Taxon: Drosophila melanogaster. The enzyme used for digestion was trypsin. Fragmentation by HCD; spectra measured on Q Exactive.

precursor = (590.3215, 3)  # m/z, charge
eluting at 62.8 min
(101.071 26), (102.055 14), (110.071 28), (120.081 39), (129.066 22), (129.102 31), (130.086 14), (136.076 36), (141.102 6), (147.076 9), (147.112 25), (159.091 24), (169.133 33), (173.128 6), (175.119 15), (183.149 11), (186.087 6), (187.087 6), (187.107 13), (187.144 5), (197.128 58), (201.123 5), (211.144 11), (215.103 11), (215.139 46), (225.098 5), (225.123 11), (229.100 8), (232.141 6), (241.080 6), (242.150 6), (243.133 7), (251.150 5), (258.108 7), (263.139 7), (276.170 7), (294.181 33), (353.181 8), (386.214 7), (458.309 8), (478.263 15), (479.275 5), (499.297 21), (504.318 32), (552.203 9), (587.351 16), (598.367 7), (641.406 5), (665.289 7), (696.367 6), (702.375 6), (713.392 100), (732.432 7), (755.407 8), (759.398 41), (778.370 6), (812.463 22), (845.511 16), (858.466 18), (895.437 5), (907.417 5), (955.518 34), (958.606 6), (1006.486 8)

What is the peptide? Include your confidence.
EIQESSHIIEVPIFK (99%)

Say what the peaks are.
imm(Q) (101.071), a1 (102.055), imm(H) (110.071), imm(F) (120.081), y1-H2O (129.102), y1-NH3 (130.086), y1 (147.112), a2 (215.139), b2-H2O (225.123), b2 (243.133), y2-H2O (276.170), y2 (294.181), b3-H2O (353.181), y4 (504.318), y6 (732.432), y13-NH3++ (755.407), y7 (845.511), b8-NH3 (907.417), y8 (958.606)

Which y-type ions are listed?
y1, y2, y4, y6, y7 and y8.